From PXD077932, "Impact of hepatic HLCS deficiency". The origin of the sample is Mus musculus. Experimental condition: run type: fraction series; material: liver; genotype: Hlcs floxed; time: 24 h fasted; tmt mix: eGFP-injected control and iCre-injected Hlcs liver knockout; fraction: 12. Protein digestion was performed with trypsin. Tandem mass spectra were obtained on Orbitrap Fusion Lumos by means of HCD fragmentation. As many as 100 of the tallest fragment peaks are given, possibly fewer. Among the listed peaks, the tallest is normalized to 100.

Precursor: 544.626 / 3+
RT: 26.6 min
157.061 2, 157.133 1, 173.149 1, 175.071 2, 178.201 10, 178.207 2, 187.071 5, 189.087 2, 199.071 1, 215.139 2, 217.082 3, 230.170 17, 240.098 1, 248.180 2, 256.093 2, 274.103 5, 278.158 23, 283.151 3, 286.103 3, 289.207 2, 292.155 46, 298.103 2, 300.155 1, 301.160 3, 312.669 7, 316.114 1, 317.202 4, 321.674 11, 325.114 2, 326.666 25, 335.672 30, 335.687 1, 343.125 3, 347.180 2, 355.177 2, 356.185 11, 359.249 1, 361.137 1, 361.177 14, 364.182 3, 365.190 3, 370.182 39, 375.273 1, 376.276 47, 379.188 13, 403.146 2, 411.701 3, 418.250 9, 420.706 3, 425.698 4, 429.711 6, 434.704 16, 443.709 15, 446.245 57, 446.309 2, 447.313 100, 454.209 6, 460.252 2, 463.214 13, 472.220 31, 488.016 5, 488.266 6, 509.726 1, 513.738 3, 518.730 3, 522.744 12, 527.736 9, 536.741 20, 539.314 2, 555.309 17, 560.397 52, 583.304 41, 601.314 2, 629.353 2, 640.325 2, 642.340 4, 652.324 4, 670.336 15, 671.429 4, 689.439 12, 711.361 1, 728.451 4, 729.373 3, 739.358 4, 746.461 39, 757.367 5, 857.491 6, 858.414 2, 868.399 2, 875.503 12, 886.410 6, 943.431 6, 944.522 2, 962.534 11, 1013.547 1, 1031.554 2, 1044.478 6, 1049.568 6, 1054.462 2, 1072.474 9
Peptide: [TMT6plex]-SEHSSEGELAK[TMT6plex], 99%
Share of listed intensity explained: 82%
Bond coverage: 10 of 10
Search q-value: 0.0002
Precursor neutral mass: 1630.856 Da
Assigned peaks:
376.276,y1
447.313,y2
560.397,y3
689.439,y4
746.461,y5
875.503,y6
962.534,y7
1049.568,y8
317.202,b1
446.245,b2
583.304,b3
292.155,b3++
670.336,b4
335.672,b4++
757.367,b5
379.188,b5++
886.410,b6
443.709,b6++
943.431,b7
472.220,b7++
1072.474,b8
536.741,b8++
359.249,y1-NH3
671.429,y4-H2O
728.451,y5-H2O
857.491,y6-H2O
944.522,y7-H2O
1031.554,y8-H2O
283.151,b3-H2O++
652.324,b4-H2O
326.666,b4-H2O++
739.358,b5-H2O
370.182,b5-H2O++
868.399,b6-H2O
434.704,b6-H2O++
463.214,b7-H2O++
1054.462,b8-H2O
527.736,b8-H2O++
289.207,a1
418.250,a2
555.309,a3
642.340,a4
729.373,a5
858.414,a6
1044.478,a8
157.061,int SS-H2O
175.071,int SS
187.071,int EG
189.087,int SE-CO
199.071,int SE-H2O
217.082,int SE
256.093,int SEG-H2O
274.103,int SEG
298.103,int EGE-H2O
300.155,int GEL
316.114,int EGE
361.137,int SSEG
403.146,int SEGE
230.170,intact tag